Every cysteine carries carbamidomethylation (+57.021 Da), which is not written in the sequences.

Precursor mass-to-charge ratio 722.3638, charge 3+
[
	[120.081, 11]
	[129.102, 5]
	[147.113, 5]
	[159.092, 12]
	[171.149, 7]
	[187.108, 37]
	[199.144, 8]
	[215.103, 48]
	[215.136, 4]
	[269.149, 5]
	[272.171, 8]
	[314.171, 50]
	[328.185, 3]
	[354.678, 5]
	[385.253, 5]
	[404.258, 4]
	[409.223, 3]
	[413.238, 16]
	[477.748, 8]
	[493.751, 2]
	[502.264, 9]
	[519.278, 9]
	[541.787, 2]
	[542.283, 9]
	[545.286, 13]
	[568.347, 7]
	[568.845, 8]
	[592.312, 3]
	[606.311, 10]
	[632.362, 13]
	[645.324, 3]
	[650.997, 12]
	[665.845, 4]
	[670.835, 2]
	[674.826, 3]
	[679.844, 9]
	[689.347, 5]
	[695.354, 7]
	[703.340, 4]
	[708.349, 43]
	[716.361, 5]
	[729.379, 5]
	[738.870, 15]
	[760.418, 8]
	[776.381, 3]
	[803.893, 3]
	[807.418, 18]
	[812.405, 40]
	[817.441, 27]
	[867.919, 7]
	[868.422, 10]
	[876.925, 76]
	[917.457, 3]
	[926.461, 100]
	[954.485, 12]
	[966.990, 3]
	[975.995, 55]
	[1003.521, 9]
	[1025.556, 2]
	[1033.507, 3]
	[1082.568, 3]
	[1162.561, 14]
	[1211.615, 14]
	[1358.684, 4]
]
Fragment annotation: [(926.461, "y16++"), (876.925, "y15++"), (975.995, "y17++"), (314.171, "b3+"), (215.103, "b2+"), (812.405, "y14++"), (187.108, "a2+"), (817.441, "y8+"), (413.238, "b4+"), (738.870, "y13++"), (1162.561, "b10+"), (632.362, "y6+"), (159.092, "Imm-W"), (650.997, "y17+++"), (120.081, "Imm-F"), (868.422, "y15-H2O++ isotope"), (542.283, "b5+"), (519.278, "y5+"), (1003.521, "y9+"), (502.264, "y9++"), (199.144, "int. VV"), (760.418, "y7+"), (867.919, "y15-H2O++"), (171.149, "int. VV-CO"), (695.354, "y12++"), (129.102, "y1-H2O+"), (147.113, "y1+"), (716.361, "precursor-H2O+++"), (689.347, "b6+"), (703.340, "b12++"), (917.457, "y16-H2O++"), (674.826, "b11++"), (776.381, "b7+"), (328.185, "int. VVE"), (409.223, "y8++"), (966.990, "y17-H2O++"), (803.893, "y14-NH3++"), (493.751, "y9-NH3++")]
Matches:
- DVVVEFSKEEWGQLDSAVK	very high, 99%
Formula: C97H149N23O33
Mass error: +0.3 ppm
Bond coverage: 12 of 18
Precursor neutral mass: 2164.070 Da
Residues whose order the peaks leave open: D1-V2, K8-E10, D15-V18

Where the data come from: Sample conditions: run type: standard. The data were collected using HCD fragmentation. Source: synthetic peptides.